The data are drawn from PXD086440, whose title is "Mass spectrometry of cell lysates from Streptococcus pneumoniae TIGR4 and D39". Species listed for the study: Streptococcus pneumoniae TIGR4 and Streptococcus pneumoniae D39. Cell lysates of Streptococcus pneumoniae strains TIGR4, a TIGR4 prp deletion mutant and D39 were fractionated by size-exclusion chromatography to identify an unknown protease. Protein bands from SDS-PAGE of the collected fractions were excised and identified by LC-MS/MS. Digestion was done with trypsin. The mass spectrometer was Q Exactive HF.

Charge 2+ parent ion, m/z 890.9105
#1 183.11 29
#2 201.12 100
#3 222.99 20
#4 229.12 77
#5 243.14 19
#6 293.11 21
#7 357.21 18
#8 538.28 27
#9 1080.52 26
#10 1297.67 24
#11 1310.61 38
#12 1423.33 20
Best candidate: EVIEDDAEVNEYEVK (60%)
Measured neutral mass: 1779.806 Da
Fragment matches: 201.12 [a2], 229.12 [b2], 243.14 [IE internal], 293.11 [EY internal], 357.21 [y3-H2O], 538.28 [y4], 1080.52 [y9]